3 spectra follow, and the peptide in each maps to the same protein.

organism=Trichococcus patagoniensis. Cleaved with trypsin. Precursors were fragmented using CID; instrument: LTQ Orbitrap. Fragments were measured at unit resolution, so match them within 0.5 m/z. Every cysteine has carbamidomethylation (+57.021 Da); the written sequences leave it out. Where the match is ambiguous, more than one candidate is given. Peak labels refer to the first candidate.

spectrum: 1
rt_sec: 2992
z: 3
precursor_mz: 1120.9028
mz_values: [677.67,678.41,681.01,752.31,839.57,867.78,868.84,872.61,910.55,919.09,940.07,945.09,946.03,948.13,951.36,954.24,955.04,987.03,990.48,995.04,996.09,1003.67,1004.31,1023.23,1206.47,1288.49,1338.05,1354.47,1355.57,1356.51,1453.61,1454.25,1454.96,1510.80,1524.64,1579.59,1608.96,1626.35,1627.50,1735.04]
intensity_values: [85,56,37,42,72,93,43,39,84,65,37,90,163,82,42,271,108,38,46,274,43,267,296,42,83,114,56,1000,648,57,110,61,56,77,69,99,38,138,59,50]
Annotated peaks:
- 752.31: y7+
- 839.57: y8+
- 910.55: y9+
- 1354.47: y13+
- 677.67: y13++
- 1453.61: y14+
- 1524.64: y15+
- 1735.04: y17+
- 867.78: y17++
- 1288.49: y24++
- 1206.47: b11+
- 1626.35: b14+
- 919.09: b16++
- 954.24: b17++
- 1004.31: b18++
- 1454.25: b27++
- 1510.80: b28++
- 1579.59: b29++
- 995.04: b18-H2O++
- 1355.57: y13+ 13C
- 1627.50: b14+ 13C
Interpretation: YGENGHQTATFYQEPLAVPFSIASAVQLHGK 99%

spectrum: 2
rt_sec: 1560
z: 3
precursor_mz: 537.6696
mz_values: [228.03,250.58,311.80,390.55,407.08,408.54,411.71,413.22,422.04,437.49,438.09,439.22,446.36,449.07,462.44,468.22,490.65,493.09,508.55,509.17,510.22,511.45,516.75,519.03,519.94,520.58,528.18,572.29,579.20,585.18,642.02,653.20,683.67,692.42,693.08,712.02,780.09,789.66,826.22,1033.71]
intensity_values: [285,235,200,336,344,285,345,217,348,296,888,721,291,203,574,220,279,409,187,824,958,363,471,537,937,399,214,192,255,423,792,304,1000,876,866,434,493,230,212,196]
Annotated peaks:
- 572.29: y6+
- 411.71: y8++
- 468.22: y9++
- 516.75: y10++
- 585.18: y11++
- 642.02: y12++
- 692.42: y13++
- 228.03: b2+
- 579.20: b5+
- 789.66: b7+
- 520.58: b9++
Interpretation: VKTLHPLIHGGLLGR 99%

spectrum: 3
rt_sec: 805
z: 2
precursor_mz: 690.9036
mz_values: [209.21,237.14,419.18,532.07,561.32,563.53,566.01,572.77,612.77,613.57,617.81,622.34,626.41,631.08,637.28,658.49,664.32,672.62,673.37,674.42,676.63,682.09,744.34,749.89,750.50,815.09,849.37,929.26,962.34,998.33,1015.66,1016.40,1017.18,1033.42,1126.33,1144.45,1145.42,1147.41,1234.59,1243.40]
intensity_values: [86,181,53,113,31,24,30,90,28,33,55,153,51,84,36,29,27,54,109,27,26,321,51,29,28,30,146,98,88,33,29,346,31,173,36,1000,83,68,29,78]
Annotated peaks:
- 419.18: y4+
- 532.07: y5+
- 631.08: y6+
- 744.34: y7+
- 929.26: y9+
- 1016.40: y10+
- 1144.45: y11+
- 572.77: y11++
- 1243.40: y12+
- 622.34: y12++
- 237.14: b2+
- 566.01: b5+
- 637.28: b6+
- 849.37: b8+
- 962.34: b9+
- 1033.42: b10+
- 1147.41: b11+
- 1234.59: b12+
- 998.33: y10-H2O+
- 1126.33: y11-H2O+
- 682.09: precursor-H2O++
- 1145.42: y11+ 13C
Interpretation: HVKSNAIVLANSK 99%

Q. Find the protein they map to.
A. Bifunctional purine biosynthesis protein PurH (purH, A0A2T5III6).

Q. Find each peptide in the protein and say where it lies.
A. VKTLHPLIHGGLLGR (62-76), YGENGHQTATFYQEPLAVPFSIASAVQLHGK (213-243), HVKSNAIVLANSK (411-423).

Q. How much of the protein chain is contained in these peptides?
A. covered=59; length=513 residues; coverage=12%